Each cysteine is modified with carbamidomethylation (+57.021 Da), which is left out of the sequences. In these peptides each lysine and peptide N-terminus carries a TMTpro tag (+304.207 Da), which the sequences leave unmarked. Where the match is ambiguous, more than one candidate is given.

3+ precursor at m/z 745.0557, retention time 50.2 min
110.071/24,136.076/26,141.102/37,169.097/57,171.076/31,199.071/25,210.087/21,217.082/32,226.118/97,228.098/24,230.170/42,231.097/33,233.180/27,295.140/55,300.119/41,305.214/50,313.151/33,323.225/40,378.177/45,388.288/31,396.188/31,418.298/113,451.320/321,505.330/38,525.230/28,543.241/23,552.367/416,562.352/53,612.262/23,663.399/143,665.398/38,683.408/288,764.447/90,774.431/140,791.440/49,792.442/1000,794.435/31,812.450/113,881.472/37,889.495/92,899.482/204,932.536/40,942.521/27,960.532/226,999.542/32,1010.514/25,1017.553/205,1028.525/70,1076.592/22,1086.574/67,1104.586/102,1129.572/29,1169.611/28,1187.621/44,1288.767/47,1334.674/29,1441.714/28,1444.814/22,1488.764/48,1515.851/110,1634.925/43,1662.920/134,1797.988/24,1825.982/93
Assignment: ISGTEPAGSTESEMTK (confidence 0.99)
Explained intensity: 80%
Bonds covered: 15 of 15
Precursor neutral mass: 2232.145 Da
Residues whose order the peaks leave open: none
Fragment annotation: int(PA-CO) (141.102); int(PA) (169.097); int(ES-H2O) (199.071); int(ES) (217.082); int(PAG) (226.118); int(TE) (231.097); whole tag (305.214); int(PAGS) (313.151); b1 (418.298); y1 (451.320); b2 (505.330); int(PAGSTE) (543.241); y2 (552.367); b3 (562.352); b4 (663.399); y3-H2O (665.398); y3 (683.408); a5 (764.447); b5-H2O (774.431); b5 (792.442); y4-H2O (794.435); y4 (812.450); y5-H2O (881.472); b6 (889.495); y5 (899.482); a7 (932.536); b7-H2O (942.521); b7 (960.532); b8-H2O (999.542); y6-H2O (1010.514); b8 (1017.553); y6 (1028.525); a9 (1076.592); b9-H2O (1086.574); b9 (1104.586); y7 (1129.572); b10-H2O (1187.621); b11 (1334.674); y11 (1441.714)

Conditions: The sample material stems from Rattus norvegicus. Sample conditions: material: hippocampus; time: young adult (8 weeks old at start); tmt mix: ethanol gavage and water gavage rats; fraction: 18. Digestion: trypsin. Instrument for these spectra: Q Exactive HF.